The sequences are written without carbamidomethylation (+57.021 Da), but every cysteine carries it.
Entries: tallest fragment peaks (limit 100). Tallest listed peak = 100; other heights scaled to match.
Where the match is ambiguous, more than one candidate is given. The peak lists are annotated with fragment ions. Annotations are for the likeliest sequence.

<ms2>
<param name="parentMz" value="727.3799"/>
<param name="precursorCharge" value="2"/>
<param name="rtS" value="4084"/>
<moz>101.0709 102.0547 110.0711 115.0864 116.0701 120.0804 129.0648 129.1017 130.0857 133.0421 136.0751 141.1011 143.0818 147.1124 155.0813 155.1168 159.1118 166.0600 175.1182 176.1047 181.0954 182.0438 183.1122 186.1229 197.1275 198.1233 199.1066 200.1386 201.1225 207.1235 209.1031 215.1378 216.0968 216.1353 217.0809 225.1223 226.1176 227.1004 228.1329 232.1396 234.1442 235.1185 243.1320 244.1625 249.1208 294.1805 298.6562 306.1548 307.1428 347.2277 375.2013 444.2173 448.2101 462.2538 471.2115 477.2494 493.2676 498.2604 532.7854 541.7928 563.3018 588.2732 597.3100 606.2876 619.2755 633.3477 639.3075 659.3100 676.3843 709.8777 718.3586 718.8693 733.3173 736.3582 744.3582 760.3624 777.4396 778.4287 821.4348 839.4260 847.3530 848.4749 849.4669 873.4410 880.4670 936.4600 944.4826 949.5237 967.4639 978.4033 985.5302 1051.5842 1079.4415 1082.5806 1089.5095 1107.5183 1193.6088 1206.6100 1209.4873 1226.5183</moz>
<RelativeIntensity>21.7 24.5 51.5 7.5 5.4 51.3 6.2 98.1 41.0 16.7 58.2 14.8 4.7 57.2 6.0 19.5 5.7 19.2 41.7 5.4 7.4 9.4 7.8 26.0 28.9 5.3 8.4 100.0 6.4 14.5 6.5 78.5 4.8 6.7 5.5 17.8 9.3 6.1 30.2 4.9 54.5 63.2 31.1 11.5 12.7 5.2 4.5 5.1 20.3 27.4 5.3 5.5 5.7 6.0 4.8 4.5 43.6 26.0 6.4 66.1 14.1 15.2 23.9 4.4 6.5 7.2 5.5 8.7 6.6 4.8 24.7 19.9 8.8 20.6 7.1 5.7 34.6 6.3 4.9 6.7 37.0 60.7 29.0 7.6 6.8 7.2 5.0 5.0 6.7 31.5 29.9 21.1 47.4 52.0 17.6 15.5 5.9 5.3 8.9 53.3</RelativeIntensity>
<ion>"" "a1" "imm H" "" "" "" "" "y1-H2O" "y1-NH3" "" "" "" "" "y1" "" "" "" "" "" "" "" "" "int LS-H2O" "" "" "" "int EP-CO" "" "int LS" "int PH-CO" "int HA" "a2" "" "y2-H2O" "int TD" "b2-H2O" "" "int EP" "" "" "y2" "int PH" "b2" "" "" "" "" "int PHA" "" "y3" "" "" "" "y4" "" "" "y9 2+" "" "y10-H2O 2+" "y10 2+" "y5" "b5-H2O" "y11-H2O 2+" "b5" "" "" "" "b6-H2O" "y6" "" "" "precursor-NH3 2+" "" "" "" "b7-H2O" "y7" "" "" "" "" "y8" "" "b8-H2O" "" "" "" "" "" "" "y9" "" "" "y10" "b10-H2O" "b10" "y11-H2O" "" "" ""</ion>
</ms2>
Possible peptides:
#1 ELEPHATLTDLSK (99%)
Modified residues: none
Elemental formula: C63H104N16O23
Theoretical neutral mass: 1452.7460 Da
Explained intensity: 52%
Bond coverage: 11 of 12
Observed mass: 1452.745 Da
Stretches of unproven order: E1-L2

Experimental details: Source organism: Mytilus edulis. The sample: material: digestive gland mitochondria; extract: phosphoprotein enrichment; treatment: hypoxia-reoxygenation (10 min anoxia, 15 min reoxygenation). The digesting enzyme was trypsin. Mass spectrometer used: Q Exactive.